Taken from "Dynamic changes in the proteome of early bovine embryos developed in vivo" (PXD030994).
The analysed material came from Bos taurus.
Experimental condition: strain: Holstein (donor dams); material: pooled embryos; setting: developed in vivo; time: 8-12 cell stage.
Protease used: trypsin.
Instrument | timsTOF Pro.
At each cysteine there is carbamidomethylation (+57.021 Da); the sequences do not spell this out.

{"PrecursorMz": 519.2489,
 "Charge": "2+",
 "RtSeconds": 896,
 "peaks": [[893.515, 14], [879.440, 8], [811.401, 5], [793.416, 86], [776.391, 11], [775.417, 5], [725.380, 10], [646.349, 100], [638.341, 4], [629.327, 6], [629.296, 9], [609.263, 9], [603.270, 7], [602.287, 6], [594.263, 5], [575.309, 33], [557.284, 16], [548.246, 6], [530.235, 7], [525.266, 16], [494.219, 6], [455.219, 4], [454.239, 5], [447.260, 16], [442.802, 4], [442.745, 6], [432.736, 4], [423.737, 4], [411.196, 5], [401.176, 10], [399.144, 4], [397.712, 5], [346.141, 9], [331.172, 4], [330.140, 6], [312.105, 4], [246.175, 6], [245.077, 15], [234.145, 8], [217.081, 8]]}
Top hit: DEFAQNSVK
Assignment confidence: 99%
Lower-ranked matches: -
Modified residues: none
Elemental formula: C44H68N12O17
Monoisotopic mass: 1036.4825 Da
Matched intensity: 60%
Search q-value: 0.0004
Protein: Unconventional myosin-Vb (MYO5B, A0A3Q1MKF2)
Position in protein: 1040-1048
Labelled peaks: 646.35 [y6+], 793.42 [y7+], 575.31 [y5+], 447.26 [y4+], 245.08 [b2+], 776.39 [y7-NH3+], 401.18 [internal-AQNS], 217.08 [a2+], 330.14 [internal-QNS], 629.33 [y6-NH3+], 775.42 [y7-H2O+]